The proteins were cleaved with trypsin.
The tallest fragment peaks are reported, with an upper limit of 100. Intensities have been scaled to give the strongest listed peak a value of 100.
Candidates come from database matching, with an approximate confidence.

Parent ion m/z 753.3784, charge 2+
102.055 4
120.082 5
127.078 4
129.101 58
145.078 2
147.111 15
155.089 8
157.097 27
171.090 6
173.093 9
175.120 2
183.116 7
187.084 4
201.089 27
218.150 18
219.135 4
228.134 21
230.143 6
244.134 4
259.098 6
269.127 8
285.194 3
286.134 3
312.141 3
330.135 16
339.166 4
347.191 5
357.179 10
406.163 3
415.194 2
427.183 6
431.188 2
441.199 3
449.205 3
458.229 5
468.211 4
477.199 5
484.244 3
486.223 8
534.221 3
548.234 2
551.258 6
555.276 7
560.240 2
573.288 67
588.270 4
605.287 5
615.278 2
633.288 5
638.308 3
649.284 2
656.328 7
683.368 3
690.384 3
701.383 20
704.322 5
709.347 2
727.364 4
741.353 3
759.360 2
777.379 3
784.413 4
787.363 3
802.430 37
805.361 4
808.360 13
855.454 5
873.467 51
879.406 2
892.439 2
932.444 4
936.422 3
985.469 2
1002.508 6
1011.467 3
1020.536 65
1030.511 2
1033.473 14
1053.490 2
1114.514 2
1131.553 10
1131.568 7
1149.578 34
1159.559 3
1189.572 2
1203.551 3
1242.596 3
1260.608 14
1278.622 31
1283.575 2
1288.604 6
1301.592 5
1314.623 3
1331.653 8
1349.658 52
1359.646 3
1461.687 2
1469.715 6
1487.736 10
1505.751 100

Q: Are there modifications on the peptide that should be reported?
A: No.

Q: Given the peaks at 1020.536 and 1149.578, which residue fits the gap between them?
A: Between the peaks lies a gap of 129.042, matching glutamate (E), for which the residue mass is 129.043.

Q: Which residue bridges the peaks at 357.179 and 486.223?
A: The residue mass of glutamate (E) is 129.043, which matches the gap of 129.044.

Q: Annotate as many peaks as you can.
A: y1 at 147.111, y2 at 218.150, y3 at 347.191, y5 at 573.288, y6 at 701.383, y7 at 802.430, y8 at 873.467, y9 at 1020.536, y10 at 1149.578, y11 at 1278.622, y12 at 1349.658, b2 at 157.097, b3 at 228.134, b4 at 357.179, b5 at 486.223, b6 at 633.288, b7 at 704.322, b10 at 1030.511, b11 at 1159.559, b12 at 1288.604, b13 at 1359.646, y4-H2O at 458.229, y5-H2O at 555.276, y6-H2O at 683.368, y7-H2O at 784.413, y8-H2O at 855.454, y10-H2O at 1131.568, y11-H2O at 1260.608, y12-H2O at 1331.653, b4-H2O at 339.166, b5-H2O at 468.211, b6-H2O at 615.278, b8-H2O at 787.363, a2 at 129.101, precursor at 1505.751, internal AT at 173.093, internal EEF at 406.163, internal PEEA at 427.183, internal EFAT at 449.205, internal AEEF at 477.199, internal KPEE at 484.244, imm. E at 102.055, imm. F at 120.082

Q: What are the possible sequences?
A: GVAEEFATKPEEAK (99%)

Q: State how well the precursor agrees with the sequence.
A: The calculated m/z is 753.3777, so the error is +0.9 ppm.

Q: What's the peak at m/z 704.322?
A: m/z 704.322 is b7: the first 7 residues (GVAEEFA), charge 1+.